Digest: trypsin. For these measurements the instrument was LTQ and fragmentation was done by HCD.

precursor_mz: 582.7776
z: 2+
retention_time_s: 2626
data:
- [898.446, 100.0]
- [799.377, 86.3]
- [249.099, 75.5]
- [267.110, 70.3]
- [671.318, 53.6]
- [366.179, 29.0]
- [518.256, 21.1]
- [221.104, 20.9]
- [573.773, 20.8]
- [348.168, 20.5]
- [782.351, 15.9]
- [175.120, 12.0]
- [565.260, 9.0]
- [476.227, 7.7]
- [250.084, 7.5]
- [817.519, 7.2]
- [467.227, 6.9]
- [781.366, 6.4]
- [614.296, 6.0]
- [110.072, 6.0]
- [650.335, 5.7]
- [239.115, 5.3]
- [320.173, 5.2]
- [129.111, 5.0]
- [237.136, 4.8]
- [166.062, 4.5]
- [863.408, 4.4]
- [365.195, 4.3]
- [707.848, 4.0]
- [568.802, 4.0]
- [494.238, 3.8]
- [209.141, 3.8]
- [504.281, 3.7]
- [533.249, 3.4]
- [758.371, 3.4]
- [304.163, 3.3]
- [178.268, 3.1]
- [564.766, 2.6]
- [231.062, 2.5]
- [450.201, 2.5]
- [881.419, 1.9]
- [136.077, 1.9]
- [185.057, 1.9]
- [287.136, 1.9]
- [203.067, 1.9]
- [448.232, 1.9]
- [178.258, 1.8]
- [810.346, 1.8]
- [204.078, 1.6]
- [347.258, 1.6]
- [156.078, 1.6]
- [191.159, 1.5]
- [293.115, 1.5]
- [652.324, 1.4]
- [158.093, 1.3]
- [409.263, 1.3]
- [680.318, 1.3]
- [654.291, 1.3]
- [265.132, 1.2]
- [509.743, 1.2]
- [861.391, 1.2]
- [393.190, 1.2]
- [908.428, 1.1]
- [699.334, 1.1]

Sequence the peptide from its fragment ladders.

The neutral mass of the precursor (m/z 582.7776, 2+) is 1163.541 Da.

For the y series, read from the C-terminus and start from water plus a proton (19.018):
y1 175.120: +156.102 = R
y2 304.163: +129.043 = E
y3 467.227: +163.064 = Y
y4 614.296: +147.069 = F
y5 671.318: +57.022 = G
y6 799.377: +128.059 = Q
y7 898.446: +99.069 = V
Step from the last y ion to MH+: 266.10 = a gap that could be E + H

b series | from N-terminus | start H+ (1.007):
b2 267.110: +266.103 = a gap that could be E + H
b3 366.179: +99.069 = V
b4 494.238: +128.059 = Q
b? 861.391: +367.153 = unidentified residues
From: last b ion; to: whole peptide (MH+ - H2O); difference: 285.15 = a gap that could be E + R, or V + W

These singly charged ions give only part of the sequence: <gap 266.103>VQGFYER.

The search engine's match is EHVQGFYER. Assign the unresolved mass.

Gap 266.103 -> EH (266.102)
Total: 1163.536 Da calculated, 1163.541 Da from the precursor.

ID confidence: 0.99
Peak annotations:
175.120: y1
304.163: y2
467.227: y3
614.296: y4
671.318: y5
799.377: y6
898.446: y7
518.256: y8^2
267.110: b2
366.179: b3
494.238: b4
861.391: b7
158.093: y1-NH3
287.136: y2-NH3
450.201: y3-NH3
654.291: y5-NH3
781.366: y6-H2O
782.351: y6-NH3
881.419: y7-NH3
509.743: y8-NH3^2
249.099: b2-H2O
348.168: b3-H2O
476.227: b4-H2O
533.249: b5-H2O
680.318: b6-H2O
239.115: a2
573.773: precursor-H2O^2
209.141: internal HV-CO
237.136: internal HV
293.115: internal YE
365.195: internal HVQ
110.072: immonium H
136.077: immonium Y